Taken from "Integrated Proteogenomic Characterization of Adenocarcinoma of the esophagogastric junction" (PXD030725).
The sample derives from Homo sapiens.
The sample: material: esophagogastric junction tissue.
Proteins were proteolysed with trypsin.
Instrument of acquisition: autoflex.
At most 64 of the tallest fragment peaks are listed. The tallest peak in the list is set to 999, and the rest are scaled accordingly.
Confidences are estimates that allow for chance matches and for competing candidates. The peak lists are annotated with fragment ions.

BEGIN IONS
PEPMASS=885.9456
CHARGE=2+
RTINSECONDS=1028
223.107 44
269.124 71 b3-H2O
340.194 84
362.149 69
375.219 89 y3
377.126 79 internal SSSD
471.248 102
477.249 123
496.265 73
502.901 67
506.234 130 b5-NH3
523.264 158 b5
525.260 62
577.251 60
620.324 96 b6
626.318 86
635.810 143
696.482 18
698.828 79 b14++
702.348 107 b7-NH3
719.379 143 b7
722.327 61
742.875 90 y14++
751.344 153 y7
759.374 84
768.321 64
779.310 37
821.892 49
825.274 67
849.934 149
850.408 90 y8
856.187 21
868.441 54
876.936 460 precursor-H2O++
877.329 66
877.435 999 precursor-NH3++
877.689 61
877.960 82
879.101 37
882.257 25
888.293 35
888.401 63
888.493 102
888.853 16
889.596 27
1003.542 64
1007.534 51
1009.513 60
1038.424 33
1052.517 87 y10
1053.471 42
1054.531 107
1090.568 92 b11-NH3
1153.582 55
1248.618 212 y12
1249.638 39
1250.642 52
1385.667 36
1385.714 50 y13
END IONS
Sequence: QGTVHPVTTVSSSDVEK (confidence 99%)
Precursor error: -1.6 ppm; Protein's organism: Homo sapiens; Measured neutral mass: 1769.877 Da